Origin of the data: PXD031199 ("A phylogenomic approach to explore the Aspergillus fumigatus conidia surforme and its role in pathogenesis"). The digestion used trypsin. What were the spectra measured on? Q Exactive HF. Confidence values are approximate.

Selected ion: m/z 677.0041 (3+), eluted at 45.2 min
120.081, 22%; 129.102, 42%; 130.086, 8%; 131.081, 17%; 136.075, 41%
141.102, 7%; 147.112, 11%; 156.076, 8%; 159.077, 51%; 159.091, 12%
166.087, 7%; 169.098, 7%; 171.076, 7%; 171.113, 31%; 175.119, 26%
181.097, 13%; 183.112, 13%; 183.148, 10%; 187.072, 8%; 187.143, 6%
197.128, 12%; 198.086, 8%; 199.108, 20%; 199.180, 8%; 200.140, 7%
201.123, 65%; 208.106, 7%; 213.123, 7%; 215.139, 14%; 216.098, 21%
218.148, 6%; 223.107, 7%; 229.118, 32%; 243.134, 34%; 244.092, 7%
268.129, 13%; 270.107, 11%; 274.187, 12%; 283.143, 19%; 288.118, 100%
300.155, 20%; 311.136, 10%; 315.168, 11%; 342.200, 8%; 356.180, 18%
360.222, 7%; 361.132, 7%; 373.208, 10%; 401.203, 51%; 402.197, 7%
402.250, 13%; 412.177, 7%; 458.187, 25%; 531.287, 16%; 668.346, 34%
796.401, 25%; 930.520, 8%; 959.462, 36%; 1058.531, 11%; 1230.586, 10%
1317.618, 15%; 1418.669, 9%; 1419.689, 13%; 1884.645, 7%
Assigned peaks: 175.119 = y_1 +R; 402.250 = y_3 +NI; 531.287 = y_4 +E; 668.346 = y_5 +H; 796.401 = y_6 +Q; 959.462 = y_7 +Y; 1058.531 = y_8 +V; 1230.586 = y_10 +GD; 1317.618 = y_11 +S; 1418.669 = y_12 +T; 159.077 = b_2 +TG; 288.118 = b_3 +E; 401.203 = b_4 +L; 270.107 = b_3-H2O; 131.081 = a_2; 373.208 = a_4; 171.113 = int PT-CO; 181.097 = int PT-H2O; 187.072 = int GE; 199.108 = int PT; 215.139 = int EL-CO; 216.098 = int EN-CO; 243.134 = int EL; 244.092 = int EN; 300.155 = int GEL; 458.187 = int PTSGD; 136.075 = immonium Y
Assignment: TGELIPTSGDVYQHENIR, probability 0.99
Chemical formula: C87H137N25O31; Precursor mass error: -0.4 ppm; Precursor neutral mass: 2027.990 Da; Peptide ends: one end was not made by the enzyme; Order taken from the database: T1-G2, I5-P6, G9-D10, N16-I17